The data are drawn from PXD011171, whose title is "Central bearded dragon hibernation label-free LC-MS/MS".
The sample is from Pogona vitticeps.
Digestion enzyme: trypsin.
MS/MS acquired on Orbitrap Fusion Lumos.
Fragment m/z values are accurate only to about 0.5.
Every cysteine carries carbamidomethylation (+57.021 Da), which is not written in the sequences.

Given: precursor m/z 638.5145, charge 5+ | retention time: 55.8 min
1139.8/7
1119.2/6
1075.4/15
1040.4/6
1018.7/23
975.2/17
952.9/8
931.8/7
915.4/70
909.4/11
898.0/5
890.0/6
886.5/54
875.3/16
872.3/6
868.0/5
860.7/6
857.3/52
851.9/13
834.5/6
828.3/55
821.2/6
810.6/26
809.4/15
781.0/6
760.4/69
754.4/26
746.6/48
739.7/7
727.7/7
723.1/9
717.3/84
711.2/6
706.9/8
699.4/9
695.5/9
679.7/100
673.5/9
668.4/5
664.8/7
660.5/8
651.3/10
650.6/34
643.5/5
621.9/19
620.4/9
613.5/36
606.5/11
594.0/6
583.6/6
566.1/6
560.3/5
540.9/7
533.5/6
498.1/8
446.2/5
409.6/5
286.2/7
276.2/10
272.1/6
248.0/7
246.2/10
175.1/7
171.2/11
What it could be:
- GLDCSSSGFELSSLEKHEPSILFRHEAR - almost certain, 99%
Chemical formula: C137H214N40O46S
Calculated monoisotopic mass: 3187.5357 Da
Share of listed intensity explained: 73%
Bonds covered: 19 of 27
From protein: Microtubule-associated protein 1A isoform X1 (MAP1A, A0ABM5EWX5)
Measured neutral mass: 3187.536 Da
Annotation:
175.1 y1
246.2 y2
668.4 y5
613.5 y10 2+
746.6 y12 2+
810.6 y13 2+
875.3 y14 2+
931.8 y15 2+
975.2 y16 2+
650.6 y16 3+
1018.7 y17 2+
679.7 y17 3+
1075.4 y18 2+
717.3 y18 3+
1139.8 y19 2+
760.4 y19 3+
809.4 y20 3+
828.3 y21 3+
857.3 y22 3+
886.5 y23 3+
915.4 y24 3+
171.2 b2
286.2 b3
446.2 b4
620.4 b6
1040.4 b10
651.3 y5-NH3